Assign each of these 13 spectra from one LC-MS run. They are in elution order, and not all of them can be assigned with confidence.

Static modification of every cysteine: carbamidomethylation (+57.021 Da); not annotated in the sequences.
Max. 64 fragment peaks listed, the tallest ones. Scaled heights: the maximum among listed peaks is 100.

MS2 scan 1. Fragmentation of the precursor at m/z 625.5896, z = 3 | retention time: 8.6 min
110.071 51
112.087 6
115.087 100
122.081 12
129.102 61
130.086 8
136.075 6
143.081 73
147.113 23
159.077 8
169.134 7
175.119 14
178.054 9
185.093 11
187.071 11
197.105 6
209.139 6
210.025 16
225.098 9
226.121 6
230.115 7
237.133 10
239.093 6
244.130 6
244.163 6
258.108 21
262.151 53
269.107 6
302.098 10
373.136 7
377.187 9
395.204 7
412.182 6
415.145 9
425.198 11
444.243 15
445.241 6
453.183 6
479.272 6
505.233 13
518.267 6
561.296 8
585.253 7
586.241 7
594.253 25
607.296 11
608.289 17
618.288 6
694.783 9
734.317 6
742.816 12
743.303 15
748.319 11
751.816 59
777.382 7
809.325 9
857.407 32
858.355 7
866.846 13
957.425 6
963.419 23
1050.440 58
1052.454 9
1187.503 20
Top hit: AADDPSMHSSQNEQDSR - very high, 99%
Calculated mass: 1873.7497 Da
Peak labels:
110.071 51 Imm-H
112.087 6 Imm-R-17
115.087 100 a2
122.081 12 ?
129.102 61 ?
130.086 8 ?
136.075 6 ?
143.081 73 b2
147.113 23 ?
159.077 8 internal AD-28
169.134 7 ?
175.119 14 y1
178.054 9 ?
185.093 11 internal PS
187.071 11 internal AD
197.105 6 ?
209.139 6 ?
210.025 16 ?
225.098 9 internal HS
226.121 6 ?
230.115 7 a3
237.133 10 ?
239.093 6 ?
244.130 6 ?
244.163 6 ?
258.108 21 b3
262.151 53 y2
269.107 6 internal MH
302.098 10 internal ADD
373.136 7 b4
377.187 9 ?
395.204 7 ?
412.182 6 ?
415.145 9 internal DDPS
425.198 11 ?
444.243 15 ?
445.241 6 ?
453.183 6 ?
479.272 6 ?
505.233 13 y4
518.267 6 ?
561.296 8 ?
585.253 7 y10-18^2+
586.241 7 ?
594.253 25 y10^2+
607.296 11 ?
608.289 17 ?
618.288 6 ?
694.783 9 y12-17^2+
734.317 6 ?
742.816 12 y13-18^2+
743.303 15 y13-17^2+
748.319 11 y6
751.816 59 y13^2+
777.382 7 ?
809.325 9 y14^2+
857.407 32 ?
858.355 7 y7-18
866.846 13 y15^2+
957.425 6 ?
963.419 23 y8
1050.440 58 y9
1052.454 9 ?
1187.503 20 y10

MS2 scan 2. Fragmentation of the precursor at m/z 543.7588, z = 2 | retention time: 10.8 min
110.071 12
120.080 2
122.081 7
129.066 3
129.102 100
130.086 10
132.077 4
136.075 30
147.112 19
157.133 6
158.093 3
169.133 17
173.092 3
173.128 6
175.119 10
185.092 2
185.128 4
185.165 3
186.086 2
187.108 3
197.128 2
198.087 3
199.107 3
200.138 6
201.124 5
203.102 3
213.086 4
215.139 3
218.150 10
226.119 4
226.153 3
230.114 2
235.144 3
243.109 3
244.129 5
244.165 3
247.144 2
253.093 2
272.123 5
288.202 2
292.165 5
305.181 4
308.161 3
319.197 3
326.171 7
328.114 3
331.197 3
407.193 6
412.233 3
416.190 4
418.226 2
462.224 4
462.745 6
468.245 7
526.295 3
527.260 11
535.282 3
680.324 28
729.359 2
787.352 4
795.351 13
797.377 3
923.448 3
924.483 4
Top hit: YKDPDYSAK - high, 90%
Calculated mass: 1085.5029 Da
Peak labels:
110.071 12 ?
120.080 2 ?
122.081 7 ?
129.066 3 ?
129.102 100 y1-18
130.086 10 y1-17
132.077 4 ?
136.075 30 Imm-Y
147.112 19 y1
157.133 6 ?
158.093 3 ?
169.133 17 ?
173.092 3 ?
173.128 6 ?
175.119 10 ?
185.092 2 ?
185.128 4 ?
185.165 3 ?
186.086 2 ?
187.108 3 ?
197.128 2 ?
198.087 3 ?
199.107 3 ?
200.138 6 y2-18
201.124 5 y2-17
203.102 3 ?
213.086 4 ?
215.139 3 ?
218.150 10 y2
226.119 4 ?
226.153 3 ?
230.114 2 ?
235.144 3 ?
243.109 3 ?
244.129 5 ?
244.165 3 ?
247.144 2 ?
253.093 2 ?
272.123 5 ?
288.202 2 ?
292.165 5 b2
305.181 4 y3
308.161 3 ?
319.197 3 ?
326.171 7 ?
328.114 3 internal DPD
331.197 3 ?
407.193 6 b3
412.233 3 ?
416.190 4 ?
418.226 2 ?
462.224 4 y8^2+
462.745 6 ?
468.245 7 y4
526.295 3 ?
527.260 11 ?
535.282 3 ?
680.324 28 y6
729.359 2 ?
787.352 4 ?
795.351 13 y7
797.377 3 ?
923.448 3 y8
924.483 4 ?

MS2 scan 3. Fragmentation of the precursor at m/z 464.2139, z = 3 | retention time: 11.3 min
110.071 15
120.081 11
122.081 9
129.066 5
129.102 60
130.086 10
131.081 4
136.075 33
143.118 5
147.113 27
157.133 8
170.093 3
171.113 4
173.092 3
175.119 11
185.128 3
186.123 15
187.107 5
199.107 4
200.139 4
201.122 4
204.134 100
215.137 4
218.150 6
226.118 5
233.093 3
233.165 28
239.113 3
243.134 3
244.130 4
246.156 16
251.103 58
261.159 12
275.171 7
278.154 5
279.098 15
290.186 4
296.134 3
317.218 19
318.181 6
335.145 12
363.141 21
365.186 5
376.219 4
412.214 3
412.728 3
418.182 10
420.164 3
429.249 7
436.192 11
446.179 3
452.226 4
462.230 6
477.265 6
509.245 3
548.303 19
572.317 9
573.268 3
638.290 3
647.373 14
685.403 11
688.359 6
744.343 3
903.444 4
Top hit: NSAHVEYQTDAR - low, 55%; something else - low, 45%
Peak labels:
110.071 15 Imm-H
120.081 11 ?
122.081 9 ?
129.066 5 ?
129.102 60 ?
130.086 10 ?
131.081 4 ?
136.075 33 Imm-Y
143.118 5 ?
147.113 27 ?
157.133 8 ?
170.093 3 ?
171.113 4 ?
173.092 3 ?
175.119 11 y1
185.128 3 ?
186.123 15 ?
187.107 5 ?
199.107 4 ?
200.139 4 ?
201.122 4 ?
204.134 100 ?
215.137 4 ?
218.150 6 ?
226.118 5 ?
233.093 3 ?
233.165 28 ?
239.113 3 ?
243.134 3 ?
244.130 4 ?
246.156 16 y2
251.103 58 ?
261.159 12 ?
275.171 7 ?
278.154 5 ?
279.098 15 ?
290.186 4 ?
296.134 3 ?
317.218 19 ?
318.181 6 ?
335.145 12 ?
363.141 21 ?
365.186 5 ?
376.219 4 ?
412.214 3 ?
412.728 3 ?
418.182 10 ?
420.164 3 ?
429.249 7 ?
436.192 11 ?
446.179 3 ?
452.226 4 ?
462.230 6 y4
477.265 6 ?
509.245 3 b5
548.303 19 ?
572.317 9 ?
573.268 3 y5-17
638.290 3 b6
647.373 14 ?
685.403 11 ?
688.359 6 ?
744.343 3 ?
903.444 4 ?

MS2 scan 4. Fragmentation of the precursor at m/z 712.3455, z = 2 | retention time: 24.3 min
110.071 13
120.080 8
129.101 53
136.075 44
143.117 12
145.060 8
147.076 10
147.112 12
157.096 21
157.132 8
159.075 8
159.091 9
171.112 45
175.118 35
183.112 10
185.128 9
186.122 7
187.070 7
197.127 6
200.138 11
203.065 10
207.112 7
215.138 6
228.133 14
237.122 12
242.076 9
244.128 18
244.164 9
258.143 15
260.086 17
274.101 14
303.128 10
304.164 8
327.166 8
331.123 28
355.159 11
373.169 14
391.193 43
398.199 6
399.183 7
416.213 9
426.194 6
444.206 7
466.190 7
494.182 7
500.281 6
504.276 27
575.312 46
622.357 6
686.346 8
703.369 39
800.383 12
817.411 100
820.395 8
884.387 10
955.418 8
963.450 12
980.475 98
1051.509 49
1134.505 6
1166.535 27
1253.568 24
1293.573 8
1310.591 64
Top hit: unknown

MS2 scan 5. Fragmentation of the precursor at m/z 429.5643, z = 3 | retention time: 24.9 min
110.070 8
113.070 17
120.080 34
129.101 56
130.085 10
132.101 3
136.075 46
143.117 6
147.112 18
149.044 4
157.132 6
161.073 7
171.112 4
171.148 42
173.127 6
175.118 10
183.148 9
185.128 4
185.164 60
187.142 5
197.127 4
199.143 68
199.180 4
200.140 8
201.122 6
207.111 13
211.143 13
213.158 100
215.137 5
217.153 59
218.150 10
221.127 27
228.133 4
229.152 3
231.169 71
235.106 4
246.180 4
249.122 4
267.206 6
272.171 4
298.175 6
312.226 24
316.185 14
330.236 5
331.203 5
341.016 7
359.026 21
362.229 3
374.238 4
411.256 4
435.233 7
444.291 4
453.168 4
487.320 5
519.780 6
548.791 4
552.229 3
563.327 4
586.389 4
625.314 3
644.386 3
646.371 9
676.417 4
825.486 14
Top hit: TFADEHVIGVAK - high, 90%
Calculated mass: 1285.6667 Da
Peak labels:
110.070 8 Imm-H
113.070 17 ?
120.080 34 Imm-F
129.101 56 y1-18
130.085 10 y1-17
132.101 3 ?
136.075 46 ?
143.117 6 ?
147.112 18 y1
149.044 4 ?
157.132 6 ?
161.073 7 ?
171.112 4 ?
171.148 42 ?
173.127 6 ?
175.118 10 ?
183.148 9 ?
185.128 4 ?
185.164 60 ?
187.142 5 ?
197.127 4 ?
199.143 68 ?
199.180 4 ?
200.140 8 y2-18
201.122 6 y2-17
207.111 13 ?
211.143 13 ?
213.158 100 ?
215.137 5 ?
217.153 59 ?
218.150 10 y2
221.127 27 a2
228.133 4 ?
229.152 3 ?
231.169 71 ?
235.106 4 ?
246.180 4 ?
249.122 4 b2
267.206 6 ?
272.171 4 ?
298.175 6 ?
312.226 24 ?
316.185 14 ?
330.236 5 ?
331.203 5 ?
341.016 7 ?
359.026 21 ?
362.229 3 y7^2+
374.238 4 y4
411.256 4 ?
435.233 7 ?
444.291 4 ?
453.168 4 ?
487.320 5 y5
519.780 6 y10^2+
548.791 4 ?
552.229 3 ?
563.327 4 ?
586.389 4 y6
625.314 3 ?
644.386 3 ?
646.371 9 ?
676.417 4 ?
825.486 14 ?

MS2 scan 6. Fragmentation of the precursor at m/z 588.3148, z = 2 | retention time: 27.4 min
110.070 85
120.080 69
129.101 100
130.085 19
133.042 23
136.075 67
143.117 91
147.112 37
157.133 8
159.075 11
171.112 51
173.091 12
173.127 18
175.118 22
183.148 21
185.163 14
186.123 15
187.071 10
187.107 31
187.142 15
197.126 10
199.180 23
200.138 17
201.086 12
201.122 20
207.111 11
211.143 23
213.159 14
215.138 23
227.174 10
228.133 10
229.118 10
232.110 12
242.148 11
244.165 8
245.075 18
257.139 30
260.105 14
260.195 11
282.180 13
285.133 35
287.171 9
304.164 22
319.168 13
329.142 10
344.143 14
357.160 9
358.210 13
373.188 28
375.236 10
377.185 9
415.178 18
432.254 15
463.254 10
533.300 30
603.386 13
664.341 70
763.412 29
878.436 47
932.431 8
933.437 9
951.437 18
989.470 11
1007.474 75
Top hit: HFAATGKPLFS - very low, 20%; GIMMPLTREK - very low, 10%; something else - moderate, 70%
More than one peptide fits the precursor and some of the fragments.
Peak labels (best match):
110.070 85 Imm-H
120.080 69 Imm-F
129.101 100 ?
130.085 19 ?
133.042 23 ?
136.075 67 ?
143.117 91 ?
147.112 37 ?
157.133 8 ?
159.075 11 ?
171.112 51 ?
173.091 12 ?
173.127 18 ?
175.118 22 ?
183.148 21 ?
185.163 14 ?
186.123 15 ?
187.071 10 ?
187.107 31 ?
187.142 15 ?
197.126 10 ?
199.180 23 ?
200.138 17 ?
201.086 12 ?
201.122 20 ?
207.111 11 ?
211.143 23 ?
213.159 14 ?
215.138 23 ?
227.174 10 ?
228.133 10 ?
229.118 10 ?
232.110 12 ?
242.148 11 ?
244.165 8 ?
245.075 18 ?
257.139 30 a2
260.105 14 ?
260.195 11 ?
282.180 13 ?
285.133 35 b2
287.171 9 y5-18^2+
304.164 22 ?
319.168 13 ?
329.142 10 ?
344.143 14 ?
357.160 9 ?
358.210 13 ?
373.188 28 ?
375.236 10 ?
377.185 9 ?
415.178 18 ?
432.254 15 ?
463.254 10 y4
533.300 30 ?
603.386 13 ?
664.341 70 ?
763.412 29 ?
878.436 47 ?
932.431 8 ?
933.437 9 ?
951.437 18 ?
989.470 11 ?
1007.474 75 ?

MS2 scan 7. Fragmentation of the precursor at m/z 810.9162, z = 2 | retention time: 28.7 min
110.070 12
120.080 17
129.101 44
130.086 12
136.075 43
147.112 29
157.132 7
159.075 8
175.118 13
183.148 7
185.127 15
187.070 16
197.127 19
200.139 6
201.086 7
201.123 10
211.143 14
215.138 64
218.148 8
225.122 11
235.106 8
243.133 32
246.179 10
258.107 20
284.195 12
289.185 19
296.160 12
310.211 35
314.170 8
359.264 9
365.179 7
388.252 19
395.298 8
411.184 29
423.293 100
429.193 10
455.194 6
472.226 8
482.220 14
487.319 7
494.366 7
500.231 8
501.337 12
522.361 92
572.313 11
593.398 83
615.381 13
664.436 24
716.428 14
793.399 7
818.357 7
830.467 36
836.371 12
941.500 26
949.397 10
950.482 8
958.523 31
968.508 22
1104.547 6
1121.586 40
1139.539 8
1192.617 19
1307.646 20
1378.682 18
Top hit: ELADAYQNTGAQLVK - very high, 99%
Calculated mass: 1619.8155 Da
Peak labels:
110.070 12 ?
120.080 17 ?
129.101 44 y1-18
130.086 12 y1-17
136.075 43 Imm-Y
147.112 29 y1
157.132 7 internal LA-28
159.075 8 internal TG
175.118 13 ?
183.148 7 ?
185.127 15 internal LA
187.070 16 internal AD
197.127 19 ?
200.139 6 ?
201.086 7 ?
201.123 10 ?
211.143 14 ?
215.138 64 a2
218.148 8 ?
225.122 11 b2-18
235.106 8 internal AY
243.133 32 b2
246.179 10 y2
258.107 20 internal ADA
284.195 12 ?
289.185 19 ?
296.160 12 b3-18
310.211 35 ?
314.170 8 b3
359.264 9 y3
365.179 7 ?
388.252 19 ?
395.298 8 ?
411.184 29 b4-18
423.293 100 ?
429.193 10 b4
455.194 6 ?
472.226 8 ?
482.220 14 b5-18
487.319 7 y4
494.366 7 ?
500.231 8 b5
501.337 12 ?
522.361 92 ?
572.313 11 ?
593.398 83 ?
615.381 13 y6
664.436 24 ?
716.428 14 y7
793.399 7 ?
818.357 7 ?
830.467 36 y8
836.371 12 ?
941.500 26 y9-17
949.397 10 ?
950.482 8 ?
958.523 31 y9
968.508 22 ?
1104.547 6 y10-17
1121.586 40 y10
1139.539 8 ?
1192.617 19 y11
1307.646 20 y12
1378.682 18 y13

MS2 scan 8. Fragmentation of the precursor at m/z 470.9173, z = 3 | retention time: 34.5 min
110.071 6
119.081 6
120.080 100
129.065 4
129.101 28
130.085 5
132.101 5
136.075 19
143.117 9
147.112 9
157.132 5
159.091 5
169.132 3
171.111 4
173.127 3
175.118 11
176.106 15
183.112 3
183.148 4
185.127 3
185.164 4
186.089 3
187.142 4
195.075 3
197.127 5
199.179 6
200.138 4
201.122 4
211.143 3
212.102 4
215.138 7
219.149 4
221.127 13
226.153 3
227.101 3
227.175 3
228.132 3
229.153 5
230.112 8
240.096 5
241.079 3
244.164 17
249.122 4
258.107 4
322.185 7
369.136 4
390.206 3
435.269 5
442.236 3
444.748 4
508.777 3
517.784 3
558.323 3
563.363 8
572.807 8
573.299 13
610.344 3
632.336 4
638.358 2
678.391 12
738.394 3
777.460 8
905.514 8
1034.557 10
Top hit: FTQEQVDKIFR - very high, 99%
Calculated mass: 1409.7303 Da
Peak labels:
110.071 6 ?
119.081 6 ?
120.080 100 Imm-F
129.065 4 ?
129.101 28 ?
130.085 5 ?
132.101 5 ?
136.075 19 ?
143.117 9 ?
147.112 9 ?
157.132 5 ?
159.091 5 ?
169.132 3 ?
171.111 4 ?
173.127 3 ?
175.118 11 y1
176.106 15 ?
183.112 3 ?
183.148 4 ?
185.127 3 ?
185.164 4 ?
186.089 3 ?
187.142 4 ?
195.075 3 ?
197.127 5 ?
199.179 6 ?
200.138 4 internal QV-28
201.122 4 ?
211.143 3 ?
212.102 4 internal TQ-18
215.138 7 ?
219.149 4 ?
221.127 13 a2
226.153 3 ?
227.101 3 ?
227.175 3 ?
228.132 3 internal QV
229.153 5 ?
230.112 8 internal TQ
240.096 5 internal QE-18
241.079 3 ?
244.164 17 ?
249.122 4 b2
258.107 4 internal QE
322.185 7 y2
369.136 4 ?
390.206 3 ?
435.269 5 y3
442.236 3 ?
444.748 4 y7-17^2+
508.777 3 y8-18^2+
517.784 3 y8^2+
558.323 3 ?
563.363 8 y4
572.807 8 y9-18^2+
573.299 13 y9-17^2+
610.344 3 ?
632.336 4 y10^2+
638.358 2 ?
678.391 12 y5
738.394 3 ?
777.460 8 y6
905.514 8 y7
1034.557 10 y8

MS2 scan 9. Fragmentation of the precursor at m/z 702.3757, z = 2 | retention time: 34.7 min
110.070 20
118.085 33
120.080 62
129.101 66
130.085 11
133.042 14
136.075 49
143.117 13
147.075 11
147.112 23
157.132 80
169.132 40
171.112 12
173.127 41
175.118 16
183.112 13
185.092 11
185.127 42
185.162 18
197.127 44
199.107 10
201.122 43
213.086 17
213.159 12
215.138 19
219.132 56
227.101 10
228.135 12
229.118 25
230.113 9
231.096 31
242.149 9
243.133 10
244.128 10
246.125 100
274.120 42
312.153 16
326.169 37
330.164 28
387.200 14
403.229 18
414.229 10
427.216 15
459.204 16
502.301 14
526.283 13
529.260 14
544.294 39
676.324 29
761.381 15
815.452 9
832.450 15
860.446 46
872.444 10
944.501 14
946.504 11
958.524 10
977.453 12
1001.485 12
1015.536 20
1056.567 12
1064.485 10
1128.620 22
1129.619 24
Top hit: CILAEDVVVGAGAK picked at isotope +2 - very high, 99%
Calculated mass: 1400.7334 Da
Peak labels:
110.070 20 ?
118.085 33 ?
120.080 62 ?
129.101 66 y1-18
130.085 11 y1-17
133.042 14 a1
136.075 49 ?
143.117 13 ?
147.075 11 ?
147.112 23 y1
157.132 80 ?
169.132 40 ?
171.112 12 ?
173.127 41 ?
175.118 16 ?
183.112 13 ?
185.092 11 ?
185.127 42 ?
185.162 18 ?
197.127 44 ?
199.107 10 ?
201.122 43 y2-17
213.086 17 ?
213.159 12 ?
215.138 19 ?
219.132 56 ?
227.101 10 ?
228.135 12 internal VGA
229.118 25 ?
230.113 9 ?
231.096 31 ?
242.149 9 ?
243.133 10 ?
244.128 10 ?
246.125 100 a2
274.120 42 b2
312.153 16 ?
326.169 37 ?
330.164 28 ?
387.200 14 b3
403.229 18 y5
414.229 10 ?
427.216 15 ?
459.204 16 ?
502.301 14 y6
526.283 13 ?
529.260 14 ?
544.294 39 ?
676.324 29 ?
761.381 15 ?
815.452 9 y9
832.450 15 ?
860.446 46 ?
872.444 10 ?
944.501 14 y10
946.504 11 ?
958.524 10 ?
977.453 12 ?
1001.485 12 ?
1015.536 20 y11
1056.567 12 ?
1064.485 10 ?
1128.620 22 y12
1129.619 24 y12 M+1

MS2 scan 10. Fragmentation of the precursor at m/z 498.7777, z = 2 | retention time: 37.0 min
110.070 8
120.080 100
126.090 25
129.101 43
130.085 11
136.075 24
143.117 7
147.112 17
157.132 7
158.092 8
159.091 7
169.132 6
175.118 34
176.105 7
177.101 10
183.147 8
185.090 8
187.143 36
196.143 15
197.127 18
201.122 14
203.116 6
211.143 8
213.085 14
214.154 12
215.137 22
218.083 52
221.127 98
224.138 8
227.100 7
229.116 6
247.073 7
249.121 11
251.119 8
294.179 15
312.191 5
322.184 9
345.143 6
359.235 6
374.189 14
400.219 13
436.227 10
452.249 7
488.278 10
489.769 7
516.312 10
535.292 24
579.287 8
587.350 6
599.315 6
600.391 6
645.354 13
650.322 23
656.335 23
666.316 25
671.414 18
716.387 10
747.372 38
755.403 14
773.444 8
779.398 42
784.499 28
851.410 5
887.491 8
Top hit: QLVGFGTFK - high, 95%
Calculated mass: 995.5440 Da
Peak labels:
110.070 8 ?
120.080 100 Imm-F
126.090 25 ?
129.101 43 y1-18
130.085 11 y1-17
136.075 24 ?
143.117 7 ?
147.112 17 y1
157.132 7 ?
158.092 8 ?
159.091 7 ?
169.132 6 ?
175.118 34 ?
176.105 7 ?
177.101 10 ?
183.147 8 ?
185.090 8 ?
187.143 36 ?
196.143 15 ?
197.127 18 ?
201.122 14 ?
203.116 6 ?
211.143 8 ?
213.085 14 ?
214.154 12 a2
215.137 22 ?
218.083 52 ?
221.127 98 ?
224.138 8 b2-18
227.100 7 ?
229.116 6 ?
247.073 7 ?
249.121 11 ?
251.119 8 ?
294.179 15 y2
312.191 5 ?
322.184 9 ?
345.143 6 ?
359.235 6 ?
374.189 14 ?
400.219 13 ?
436.227 10 ?
452.249 7 y4
488.278 10 ?
489.769 7 precursor-18^2+
516.312 10 ?
535.292 24 ?
579.287 8 ?
587.350 6 ?
599.315 6 y5
600.391 6 ?
645.354 13 ?
650.322 23 ?
656.335 23 y6
666.316 25 ?
671.414 18 ?
716.387 10 ?
747.372 38 ?
755.403 14 y7
773.444 8 ?
779.398 42 ?
784.499 28 ?
851.410 5 ?
887.491 8 ?

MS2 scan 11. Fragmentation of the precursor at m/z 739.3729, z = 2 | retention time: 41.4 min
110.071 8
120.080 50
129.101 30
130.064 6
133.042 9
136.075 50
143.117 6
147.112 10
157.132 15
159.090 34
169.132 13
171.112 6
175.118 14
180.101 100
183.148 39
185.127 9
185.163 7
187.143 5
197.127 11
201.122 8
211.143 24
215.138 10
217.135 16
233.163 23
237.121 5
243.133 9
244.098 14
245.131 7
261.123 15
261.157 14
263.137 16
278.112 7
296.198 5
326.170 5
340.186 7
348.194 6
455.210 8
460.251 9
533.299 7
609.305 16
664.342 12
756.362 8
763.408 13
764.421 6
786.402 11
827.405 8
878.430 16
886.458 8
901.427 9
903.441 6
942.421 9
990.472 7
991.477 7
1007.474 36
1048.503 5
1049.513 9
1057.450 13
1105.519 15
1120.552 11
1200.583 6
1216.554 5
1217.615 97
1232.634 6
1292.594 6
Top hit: LM(+15.99)PIEDVMTISGR - very high, 99%
Calculated mass: 1476.7316 Da
Peak labels:
110.071 8 ?
120.080 50 ?
129.101 30 ?
130.064 6 ?
133.042 9 ?
136.075 50 ?
143.117 6 ?
147.112 10 ?
157.132 15 ?
159.090 34 ?
169.132 13 ?
171.112 6 ?
175.118 14 y1
180.101 100 ?
183.148 39 ?
185.127 9 ?
185.163 7 ?
187.143 5 ?
197.127 11 b2-64
201.122 8 ?
211.143 24 ?
215.138 10 ?
217.135 16 ?
233.163 23 ?
237.121 5 ?
243.133 9 ?
244.098 14 ?
245.131 7 ?
261.123 15 b2
261.157 14 ?
263.137 16 ?
278.112 7 ?
296.198 5 ?
326.170 5 ?
340.186 7 internal PIE
348.194 6 ?
455.210 8 internal PIED
460.251 9 ?
533.299 7 y5
609.305 16 y11^2+
664.342 12 y6
756.362 8 ?
763.408 13 y7
764.421 6 ?
786.402 11 ?
827.405 8 ?
878.430 16 y8
886.458 8 ?
901.427 9 ?
903.441 6 ?
942.421 9 ?
990.472 7 ?
991.477 7 ?
1007.474 36 y9
1048.503 5 ?
1049.513 9 ?
1057.450 13 ?
1105.519 15 ?
1120.552 11 y10
1200.583 6 y11-17
1216.554 5 ?
1217.615 97 y11
1232.634 6 ?
1292.594 6 ?

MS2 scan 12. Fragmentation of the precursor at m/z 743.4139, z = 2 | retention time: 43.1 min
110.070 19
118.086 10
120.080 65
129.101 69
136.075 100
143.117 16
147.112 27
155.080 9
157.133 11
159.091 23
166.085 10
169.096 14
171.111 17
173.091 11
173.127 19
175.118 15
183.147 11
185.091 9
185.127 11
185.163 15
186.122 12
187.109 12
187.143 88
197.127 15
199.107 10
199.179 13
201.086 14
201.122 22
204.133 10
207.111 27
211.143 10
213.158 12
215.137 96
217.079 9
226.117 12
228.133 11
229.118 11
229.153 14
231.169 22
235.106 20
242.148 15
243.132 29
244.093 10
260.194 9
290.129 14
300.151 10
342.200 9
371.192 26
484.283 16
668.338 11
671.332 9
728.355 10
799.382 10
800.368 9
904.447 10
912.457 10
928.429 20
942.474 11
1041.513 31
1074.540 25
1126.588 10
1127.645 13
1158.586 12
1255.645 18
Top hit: TLLGADDKAGIAEIV - high, 85%; something else - very low, 15%
Calculated mass: 1484.8086 Da
Peak labels:
110.070 19 ?
118.086 10 y1
120.080 65 ?
129.101 69 ?
136.075 100 ?
143.117 16 ?
147.112 27 ?
155.080 9 ?
157.133 11 ?
159.091 23 ?
166.085 10 ?
169.096 14 ?
171.111 17 ?
173.091 11 ?
173.127 19 ?
175.118 15 ?
183.147 11 ?
185.091 9 ?
185.127 11 ?
185.163 15 ?
186.122 12 ?
187.109 12 ?
187.143 88 a2
197.127 15 b2-18
199.107 10 ?
199.179 13 ?
201.086 14 ?
201.122 22 ?
204.133 10 ?
207.111 27 ?
211.143 10 ?
213.158 12 y2-18
215.137 96 b2
217.079 9 ?
226.117 12 ?
228.133 11 ?
229.118 11 ?
229.153 14 ?
231.169 22 y2
235.106 20 ?
242.148 15 internal LGA
243.132 29 ?
244.093 10 internal GAD
260.194 9 ?
290.129 14 ?
300.151 10 ?
342.200 9 y3-18
371.192 26 internal GIAE
484.283 16 ?
668.338 11 ?
671.332 9 ?
728.355 10 ?
799.382 10 ?
800.368 9 ?
904.447 10 ?
912.457 10 ?
928.429 20 ?
942.474 11 b10
1041.513 31 ?
1074.540 25 ?
1126.588 10 b12
1127.645 13 ?
1158.586 12 y12
1255.645 18 b13

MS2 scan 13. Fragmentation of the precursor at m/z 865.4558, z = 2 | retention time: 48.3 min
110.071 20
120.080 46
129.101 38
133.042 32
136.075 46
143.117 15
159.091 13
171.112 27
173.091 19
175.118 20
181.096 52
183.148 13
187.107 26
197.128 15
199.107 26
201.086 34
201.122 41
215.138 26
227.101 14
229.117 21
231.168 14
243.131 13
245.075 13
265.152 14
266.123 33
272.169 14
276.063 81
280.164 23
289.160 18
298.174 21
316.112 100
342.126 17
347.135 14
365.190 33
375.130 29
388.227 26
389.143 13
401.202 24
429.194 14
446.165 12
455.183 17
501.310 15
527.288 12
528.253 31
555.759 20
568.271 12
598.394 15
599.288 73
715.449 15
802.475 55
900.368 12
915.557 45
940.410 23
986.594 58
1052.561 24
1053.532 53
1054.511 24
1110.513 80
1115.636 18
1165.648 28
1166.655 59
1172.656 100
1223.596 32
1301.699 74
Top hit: AEDIEGEALSTLIVNR - very high, 99%
Calculated mass: 1728.8894 Da
Peak labels:
110.071 20 ?
120.080 46 ?
129.101 38 ?
133.042 32 ?
136.075 46 ?
143.117 15 ?
159.091 13 ?
171.112 27 ?
173.091 19 a2
175.118 20 y1
181.096 52 ?
183.148 13 ?
187.107 26 ?
197.128 15 ?
199.107 26 ?
201.086 34 b2
201.122 41 ?
215.138 26 ?
227.101 14 ?
229.117 21 ?
231.168 14 ?
243.131 13 ?
245.075 13 ?
265.152 14 ?
266.123 33 ?
272.169 14 ?
276.063 81 ?
280.164 23 ?
289.160 18 y2
298.174 21 ?
316.112 100 b3
342.126 17 ?
347.135 14 ?
365.190 33 ?
375.130 29 ?
388.227 26 y3
389.143 13 ?
401.202 24 a4
429.194 14 b4
446.165 12 ?
455.183 17 ?
501.310 15 y4
527.288 12 ?
528.253 31 ?
555.759 20 ?
568.271 12 ?
598.394 15 ?
599.288 73 ?
715.449 15 y6
802.475 55 y7
900.368 12 ?
915.557 45 y8
940.410 23 ?
986.594 58 y9
1052.561 24 ?
1053.532 53 ?
1054.511 24 ?
1110.513 80 ?
1115.636 18 y10
1165.648 28 ?
1166.655 59 ?
1172.656 100 y11
1223.596 32 ?
1301.699 74 y12

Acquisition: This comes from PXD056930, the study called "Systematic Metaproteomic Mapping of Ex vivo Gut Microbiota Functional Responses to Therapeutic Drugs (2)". Ex vivo fecal microbiota cultured with drugs; proteins trypsin-digested; label-free nanoLC-MS/MS on C18 tip column, 1 h gradient, Orbitrap Exploris 480, DDA top-15 HCD. Conditions of this sample: organism: human gut metagenome; material: feces (ex vivo cultured gut microbiota). Digestion protease: trypsin. How were the spectra acquired? On Orbitrap Exploris 480, using HCD.